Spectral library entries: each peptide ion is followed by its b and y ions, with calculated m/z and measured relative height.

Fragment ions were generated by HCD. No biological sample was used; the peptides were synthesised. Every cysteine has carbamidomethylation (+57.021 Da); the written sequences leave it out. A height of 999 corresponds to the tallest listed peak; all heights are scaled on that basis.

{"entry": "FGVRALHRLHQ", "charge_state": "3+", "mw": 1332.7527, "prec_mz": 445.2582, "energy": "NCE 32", "ions": [[147.076, 579, "y1"], [205.097, 40, "b2"], [284.135, 100, "y2"], [391.227, 50, "b7^2"], [397.219, 40, "y3"], [460.267, 50, "b4"], [469.278, 340, "b8^2"], [525.820, 120, "b9^2"], [531.304, 60, "b5"], [553.320, 90, "y4"], [565.339, 50, "y9^2"], [593.849, 729, "y10^2"], [594.349, 999, "b10^2"], [644.388, 80, "b6"], [690.379, 110, "y5"], [781.447, 60, "b7"], [874.501, 30, "y7"]]}

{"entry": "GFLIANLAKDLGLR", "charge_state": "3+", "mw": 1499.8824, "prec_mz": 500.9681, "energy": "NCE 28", "ions": [[175.119, 20, "y1"], [205.097, 230, "b2"], [318.181, 120, "b3"], [345.224, 30, "y3"], [443.279, 20, "y8^2"], [458.309, 70, "y4"], [500.301, 110, "y9^2"], [535.819, 619, "y10^2"], [573.336, 60, "y5"], [592.362, 929, "y11^2"], [648.904, 999, "y12^2"], [701.430, 60, "y6"], [772.468, 90, "y7"], [885.552, 20, "y8"], [999.595, 20, "y9"], [1070.632, 30, "y10"]]}

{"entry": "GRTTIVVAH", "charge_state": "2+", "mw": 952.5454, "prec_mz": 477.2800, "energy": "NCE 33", "ions": [[156.077, 999, "y1"], [214.130, 20, "b2"], [227.114, 290, "y2"], [314.692, 20, "b6^2"], [326.182, 50, "y3"], [416.225, 10, "b4"], [425.251, 20, "y4"], [529.309, 110, "b5"], [628.378, 320, "b6"], [727.446, 330, "b7"], [798.483, 420, "b8"]]}